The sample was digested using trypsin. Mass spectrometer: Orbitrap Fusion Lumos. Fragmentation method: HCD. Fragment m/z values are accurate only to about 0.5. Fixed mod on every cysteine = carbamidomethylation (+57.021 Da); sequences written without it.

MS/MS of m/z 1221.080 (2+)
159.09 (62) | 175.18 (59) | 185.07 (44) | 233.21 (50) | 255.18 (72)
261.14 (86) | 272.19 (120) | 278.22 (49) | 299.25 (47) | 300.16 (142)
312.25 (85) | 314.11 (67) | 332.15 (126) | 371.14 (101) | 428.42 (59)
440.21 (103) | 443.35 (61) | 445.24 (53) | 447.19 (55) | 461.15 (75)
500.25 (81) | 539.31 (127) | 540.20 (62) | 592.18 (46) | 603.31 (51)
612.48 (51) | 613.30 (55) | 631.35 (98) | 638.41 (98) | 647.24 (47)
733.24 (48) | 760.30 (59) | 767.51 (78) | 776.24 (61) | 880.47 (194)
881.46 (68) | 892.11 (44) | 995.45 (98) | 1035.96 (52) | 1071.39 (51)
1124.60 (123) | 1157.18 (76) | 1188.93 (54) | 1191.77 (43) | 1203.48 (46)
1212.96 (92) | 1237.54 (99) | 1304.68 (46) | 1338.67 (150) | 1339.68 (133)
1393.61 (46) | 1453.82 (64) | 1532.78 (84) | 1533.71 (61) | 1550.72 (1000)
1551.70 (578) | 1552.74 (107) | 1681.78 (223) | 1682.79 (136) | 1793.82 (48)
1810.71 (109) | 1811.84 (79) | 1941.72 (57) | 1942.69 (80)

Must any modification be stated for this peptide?
No modifications to list.

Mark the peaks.
175.18: y1, 272.19: a2, 300.16: b2, 312.25: y2, 371.14: b3, 440.21: y3, 500.25: b4, 539.31: y4, 603.31: a5, 613.30: b5-H2O, 631.35: b5, 638.41: y5, 760.30: b6, 767.51: y6, 880.47: y7, 881.46: y7+i, 995.45: y8, 1035.96: y17²⁺, 1071.39: y18²⁺, 1124.60: y9, 1212.96: prec-NH3²⁺, 1237.54: y10, 1338.67: y11, 1339.68: y11+i, 1453.82: y12, 1532.78: y13-H2O, 1550.72: y13, 1551.70: y13+i, 1681.78: y14, 1682.79: y14+i, 1793.82: y15-NH3, 1810.71: y15, 1811.84: y15+i

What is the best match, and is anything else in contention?
  WLAEMEMPDTLEDLEVVQHR (99%)

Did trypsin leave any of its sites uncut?
No, none.

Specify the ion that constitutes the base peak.
The ion y13 gives the peak at m/z 1550.72; it corresponds to the last 13 residues (PDTLEDLEVVQHR), charge 1+.

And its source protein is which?
Spectrin beta chain, erythrocytic (SPTB, P11277), residues 870 to 889.

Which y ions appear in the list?
y1, y2, y3, y4, y5, y6, y7, y8, y9, y10, y11, y12, y13, y14, y15, y17 and y18.